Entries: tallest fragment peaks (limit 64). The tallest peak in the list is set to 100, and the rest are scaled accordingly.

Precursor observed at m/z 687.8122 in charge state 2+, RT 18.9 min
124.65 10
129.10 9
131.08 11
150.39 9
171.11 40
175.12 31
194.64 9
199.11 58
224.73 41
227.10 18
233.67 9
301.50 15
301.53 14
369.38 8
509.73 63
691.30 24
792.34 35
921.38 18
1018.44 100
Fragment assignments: 175.12 is y1, 691.30 is y6, 792.34 is y7, 921.38 is y8, 1018.44 is y9, 509.73 is y9++, 131.08 is a2, 171.11 is internal PT-CO, 199.11 is internal PT, 227.10 is internal PE
Call: SAPTPETAENSDR
Probability correct: 90%
Modified residues: none; Molecular formula: C54H87N17O25; Error: +2.9 ppm; Matched intensity: 76%; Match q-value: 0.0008; From protein: MoxR family ATPase (OGH68_13705, A0ABY6I616); Order taken from the database: S1-T4, A8-D12

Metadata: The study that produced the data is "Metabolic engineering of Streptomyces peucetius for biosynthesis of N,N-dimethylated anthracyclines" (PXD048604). The sample analysed here came from Streptomyces peucetius subsp. caesius. Enzymatic digestion was performed using trypsin. These are HCD spectra acquired on Q Exactive HF.